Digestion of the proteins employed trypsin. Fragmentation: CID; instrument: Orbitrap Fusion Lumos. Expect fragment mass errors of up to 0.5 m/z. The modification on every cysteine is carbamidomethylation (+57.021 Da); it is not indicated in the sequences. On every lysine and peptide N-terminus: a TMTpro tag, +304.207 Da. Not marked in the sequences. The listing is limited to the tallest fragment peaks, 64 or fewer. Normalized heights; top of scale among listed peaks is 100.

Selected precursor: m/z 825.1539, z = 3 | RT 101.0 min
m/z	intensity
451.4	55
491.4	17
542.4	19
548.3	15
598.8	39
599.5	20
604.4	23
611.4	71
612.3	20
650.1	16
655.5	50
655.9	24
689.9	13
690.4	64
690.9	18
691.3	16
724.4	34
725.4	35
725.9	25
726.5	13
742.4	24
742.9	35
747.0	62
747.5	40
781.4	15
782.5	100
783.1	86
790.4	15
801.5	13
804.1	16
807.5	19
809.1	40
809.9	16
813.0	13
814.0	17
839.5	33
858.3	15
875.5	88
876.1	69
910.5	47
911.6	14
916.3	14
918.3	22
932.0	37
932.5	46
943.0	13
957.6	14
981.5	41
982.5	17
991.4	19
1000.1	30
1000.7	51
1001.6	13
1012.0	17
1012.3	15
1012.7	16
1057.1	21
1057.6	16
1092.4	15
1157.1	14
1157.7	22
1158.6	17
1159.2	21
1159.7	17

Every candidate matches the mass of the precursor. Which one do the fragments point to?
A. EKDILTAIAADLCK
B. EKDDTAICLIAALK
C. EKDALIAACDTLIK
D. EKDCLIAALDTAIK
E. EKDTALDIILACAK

A, namely EKDILTAIAADLCK.

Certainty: confident
Peak labels:
| m/z | ion |
|---|---|
| 451.4 | y1 |
| 491.4 | b3^2+ or y6^2+ |
| 604.4 | b5^2+ |
| 611.4 | y2 |
| 612.3 | y2 isotope |
| 690.4 | y10^2+ or b7^2+ |
| 724.4 | y3 |
| 747.0 | y11^2+ or b8^2+ |
| 782.5 | b9^2+ |
| 839.5 | y4 |
| 875.5 | b11^2+ |
| 910.5 | y5 |
| 911.6 | y5 isotope |
| 932.5 | b12^2+ |
| 981.5 | y6 |
| 982.5 | y6 isotope |
| 1012.3 | b13^2+ or y13-17^2+ |